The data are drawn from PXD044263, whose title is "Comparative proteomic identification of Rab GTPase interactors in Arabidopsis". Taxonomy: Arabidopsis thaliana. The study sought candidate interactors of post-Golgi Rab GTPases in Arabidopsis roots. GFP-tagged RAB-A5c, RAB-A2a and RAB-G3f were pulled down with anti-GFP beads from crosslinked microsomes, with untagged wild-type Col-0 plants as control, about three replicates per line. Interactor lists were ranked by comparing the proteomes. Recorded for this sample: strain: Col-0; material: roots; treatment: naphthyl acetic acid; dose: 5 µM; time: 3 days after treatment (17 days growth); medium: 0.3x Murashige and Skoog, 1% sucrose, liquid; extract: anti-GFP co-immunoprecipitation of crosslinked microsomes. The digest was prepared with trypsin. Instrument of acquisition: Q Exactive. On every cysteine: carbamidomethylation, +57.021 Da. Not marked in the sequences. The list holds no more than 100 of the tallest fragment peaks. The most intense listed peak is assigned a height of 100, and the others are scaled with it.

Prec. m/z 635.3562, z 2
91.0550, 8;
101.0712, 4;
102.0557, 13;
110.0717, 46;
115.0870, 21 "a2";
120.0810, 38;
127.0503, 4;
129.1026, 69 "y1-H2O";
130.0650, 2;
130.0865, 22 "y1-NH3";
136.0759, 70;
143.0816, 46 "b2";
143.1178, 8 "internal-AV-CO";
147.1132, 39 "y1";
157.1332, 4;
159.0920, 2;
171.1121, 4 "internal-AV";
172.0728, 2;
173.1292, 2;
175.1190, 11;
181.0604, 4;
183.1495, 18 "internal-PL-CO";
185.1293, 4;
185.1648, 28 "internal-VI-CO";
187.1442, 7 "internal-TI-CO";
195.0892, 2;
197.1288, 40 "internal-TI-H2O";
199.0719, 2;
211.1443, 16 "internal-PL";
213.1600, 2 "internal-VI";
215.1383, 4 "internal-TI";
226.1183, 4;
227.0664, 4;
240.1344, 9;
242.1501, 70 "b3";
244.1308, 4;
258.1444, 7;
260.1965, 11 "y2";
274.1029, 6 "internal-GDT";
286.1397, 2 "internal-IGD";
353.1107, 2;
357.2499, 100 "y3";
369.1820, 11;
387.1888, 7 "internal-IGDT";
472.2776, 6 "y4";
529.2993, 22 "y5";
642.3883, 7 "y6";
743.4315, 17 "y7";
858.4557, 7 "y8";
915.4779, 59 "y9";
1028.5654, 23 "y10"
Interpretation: AAVIGDTIGDPLK
P(correct): 99%
Also possible: nothing close
Modifications: none
Chemical formula: C56H96N14O19
Precursor error: +0.2 ppm
Share of listed intensity explained: 72%
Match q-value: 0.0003